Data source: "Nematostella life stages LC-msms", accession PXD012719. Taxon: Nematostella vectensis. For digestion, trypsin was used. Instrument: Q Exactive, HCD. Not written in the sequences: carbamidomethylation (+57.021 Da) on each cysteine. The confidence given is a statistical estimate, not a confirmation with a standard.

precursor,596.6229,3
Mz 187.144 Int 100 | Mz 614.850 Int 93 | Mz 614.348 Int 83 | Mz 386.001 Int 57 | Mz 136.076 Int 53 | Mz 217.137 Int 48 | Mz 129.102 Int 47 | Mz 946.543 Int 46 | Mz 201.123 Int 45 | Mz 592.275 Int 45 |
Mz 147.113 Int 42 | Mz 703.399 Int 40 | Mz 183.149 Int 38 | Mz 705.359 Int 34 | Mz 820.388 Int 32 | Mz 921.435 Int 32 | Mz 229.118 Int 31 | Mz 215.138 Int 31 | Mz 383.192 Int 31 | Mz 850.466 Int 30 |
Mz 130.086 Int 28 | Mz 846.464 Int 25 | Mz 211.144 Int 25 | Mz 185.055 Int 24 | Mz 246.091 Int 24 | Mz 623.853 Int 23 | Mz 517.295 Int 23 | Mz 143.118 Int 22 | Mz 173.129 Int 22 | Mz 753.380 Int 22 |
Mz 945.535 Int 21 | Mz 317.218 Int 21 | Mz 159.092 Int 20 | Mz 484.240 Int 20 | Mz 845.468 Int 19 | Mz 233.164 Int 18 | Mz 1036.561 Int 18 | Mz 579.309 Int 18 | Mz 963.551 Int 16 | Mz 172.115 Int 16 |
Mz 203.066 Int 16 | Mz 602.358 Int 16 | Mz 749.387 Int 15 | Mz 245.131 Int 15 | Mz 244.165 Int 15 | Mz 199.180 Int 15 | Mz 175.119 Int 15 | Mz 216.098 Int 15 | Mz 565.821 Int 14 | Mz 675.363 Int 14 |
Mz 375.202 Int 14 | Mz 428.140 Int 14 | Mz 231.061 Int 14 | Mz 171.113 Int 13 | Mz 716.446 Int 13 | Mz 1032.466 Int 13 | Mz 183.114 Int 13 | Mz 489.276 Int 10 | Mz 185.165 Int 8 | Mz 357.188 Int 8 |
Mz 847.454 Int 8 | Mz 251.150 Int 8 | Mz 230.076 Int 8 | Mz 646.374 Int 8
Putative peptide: QFVYSLETDLCDGLK
Probability: 0.99
Monoisotopic mass: 1786.8448 Da; Mass error: +1.2 ppm; Measured neutral mass: 1786.847 Da
Assigned peaks: {"136.076": "immonium Y", "129.102": "y1-H2O", "592.275": "y5", "147.113": "y1", "705.359": "y6", "820.388": "y7", "921.435": "y8", "130.086": "y1-NH3", "317.218": "y3", "375.202": "b3", "1032.466": "y9-H2O", "357.188": "b3-H2O"}